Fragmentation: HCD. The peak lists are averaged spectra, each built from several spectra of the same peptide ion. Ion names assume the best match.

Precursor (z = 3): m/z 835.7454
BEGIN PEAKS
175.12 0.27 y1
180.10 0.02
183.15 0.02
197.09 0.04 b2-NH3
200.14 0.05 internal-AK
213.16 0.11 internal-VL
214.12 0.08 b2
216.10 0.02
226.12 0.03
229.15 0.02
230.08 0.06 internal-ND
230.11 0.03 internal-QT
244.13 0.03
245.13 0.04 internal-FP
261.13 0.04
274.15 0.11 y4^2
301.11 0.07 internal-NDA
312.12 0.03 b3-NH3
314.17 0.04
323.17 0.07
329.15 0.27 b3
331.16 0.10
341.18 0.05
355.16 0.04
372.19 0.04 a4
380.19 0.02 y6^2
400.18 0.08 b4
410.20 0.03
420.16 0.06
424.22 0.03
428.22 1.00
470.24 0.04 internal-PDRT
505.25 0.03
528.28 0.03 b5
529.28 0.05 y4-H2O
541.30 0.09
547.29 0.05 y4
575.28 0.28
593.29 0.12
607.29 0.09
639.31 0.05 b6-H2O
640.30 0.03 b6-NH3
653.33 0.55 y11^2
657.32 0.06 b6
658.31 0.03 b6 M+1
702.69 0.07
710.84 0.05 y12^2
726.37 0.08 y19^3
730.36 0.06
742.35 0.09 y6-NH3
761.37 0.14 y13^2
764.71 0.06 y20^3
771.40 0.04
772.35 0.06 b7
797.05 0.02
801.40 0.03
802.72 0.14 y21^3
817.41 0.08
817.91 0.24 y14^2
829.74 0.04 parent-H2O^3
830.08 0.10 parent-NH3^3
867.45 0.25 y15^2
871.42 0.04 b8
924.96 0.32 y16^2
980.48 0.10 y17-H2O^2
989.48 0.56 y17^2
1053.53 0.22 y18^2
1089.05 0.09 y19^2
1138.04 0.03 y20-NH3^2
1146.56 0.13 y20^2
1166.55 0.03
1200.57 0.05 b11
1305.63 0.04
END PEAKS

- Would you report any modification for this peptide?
  No, there is none to report.

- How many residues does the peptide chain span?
  Number of residues: 22.

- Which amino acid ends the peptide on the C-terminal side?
  Arginine (R)

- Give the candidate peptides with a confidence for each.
  1. VNDAKEDVLTDGIQTFPDRTDR [high, 99%]